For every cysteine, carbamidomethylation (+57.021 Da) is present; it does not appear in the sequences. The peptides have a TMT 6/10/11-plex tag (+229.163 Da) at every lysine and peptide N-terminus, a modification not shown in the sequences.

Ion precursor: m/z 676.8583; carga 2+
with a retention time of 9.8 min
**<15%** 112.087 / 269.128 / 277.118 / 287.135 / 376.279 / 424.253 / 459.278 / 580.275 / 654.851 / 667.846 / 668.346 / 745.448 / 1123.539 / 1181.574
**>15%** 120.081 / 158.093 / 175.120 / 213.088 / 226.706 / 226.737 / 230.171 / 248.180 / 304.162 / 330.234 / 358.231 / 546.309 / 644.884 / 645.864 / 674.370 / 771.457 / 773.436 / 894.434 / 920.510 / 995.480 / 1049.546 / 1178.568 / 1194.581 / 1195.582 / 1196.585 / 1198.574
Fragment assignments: 175.120 (y1) | 230.171 (whole tag) | 304.162 (y2) | 674.370 (b4) | 773.436 (b5) | 120.081 (imm. F) | 995.480 (y8) | 358.231 (b1) | 920.510 (b6) | 158.093 (y1-NH3) | 1049.546 (b7) | 330.234 (a1) | 546.309 (b3) | 894.434 (y7) | 668.346 (prec-NH3^2+) | 459.278 (b2) | 112.087 (imm. R-NH3) | 667.846 (prec-H2O^2+) | 287.135 (y2-NH3) | 745.448 (a5) | 580.275 (y4) | 277.118 (internal FE)
Best candidate: QTSQVFEER (prob. 0.99)
PTMs: only the fixed ones; Error: +6.3 ppm; Share of listed intensity explained: 59%; Bond coverage: 8 of 8; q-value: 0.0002; Precursor neutral mass: 1351.702 Da; Order not fixed by the main ion series: none

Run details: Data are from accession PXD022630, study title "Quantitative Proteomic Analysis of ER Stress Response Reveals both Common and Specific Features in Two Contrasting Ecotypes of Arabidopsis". Sample origin: Arabidopsis thaliana. Conditions of this sample: material: whole seedlings. Proteolytic enzyme: trypsin. The fragmentation method was HCD, and the measurements were made on Q Exactive.